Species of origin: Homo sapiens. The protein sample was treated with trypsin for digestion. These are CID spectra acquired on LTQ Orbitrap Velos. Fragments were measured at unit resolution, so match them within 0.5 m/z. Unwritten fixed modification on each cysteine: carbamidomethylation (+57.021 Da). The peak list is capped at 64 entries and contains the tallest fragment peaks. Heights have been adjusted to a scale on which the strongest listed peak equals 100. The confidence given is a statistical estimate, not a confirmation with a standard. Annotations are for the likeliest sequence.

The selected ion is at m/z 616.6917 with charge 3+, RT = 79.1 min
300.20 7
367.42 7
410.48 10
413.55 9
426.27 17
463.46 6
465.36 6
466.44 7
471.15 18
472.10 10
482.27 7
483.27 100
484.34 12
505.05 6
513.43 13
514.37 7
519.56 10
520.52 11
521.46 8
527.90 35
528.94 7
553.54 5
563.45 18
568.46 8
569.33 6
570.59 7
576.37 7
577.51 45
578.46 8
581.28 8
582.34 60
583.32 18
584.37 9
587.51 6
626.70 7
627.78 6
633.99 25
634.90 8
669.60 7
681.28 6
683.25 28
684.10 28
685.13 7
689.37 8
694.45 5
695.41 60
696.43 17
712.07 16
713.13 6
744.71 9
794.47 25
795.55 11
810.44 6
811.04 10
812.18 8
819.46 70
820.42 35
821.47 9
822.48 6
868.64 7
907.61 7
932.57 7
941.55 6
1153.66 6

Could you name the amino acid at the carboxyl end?
That is arginine (R).

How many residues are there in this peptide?
It has 17 residues.

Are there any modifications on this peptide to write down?
Yes. To report: a SILAC label on K3 and a heavy SILAC label on R17.

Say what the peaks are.
426.27 [y4], 471.15 [b8++], 483.27 [y5], 484.34 [y5 isotope], 527.90 [b9++], 568.46 [b10-H2O++], 576.37 [b5], 577.51 [b10++], 582.34 [y6], 583.32 [y6 isotope], 633.99 [b11++], 683.25 [b12++], 689.37 [b6], 695.41 [y7], 696.43 [y7 isotope], 712.07 [b13++], 744.71 [y14++], 794.47 [y8], 795.55 [y8 isotope], 810.44 [y15++], 907.61 [y9], 941.55 [b8], 1153.66 [b10]

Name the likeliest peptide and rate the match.
LDK(+4)SQIHDIVLVGGSTR(+6)
Confidence in the match: near certain
Not ruled out: none in contention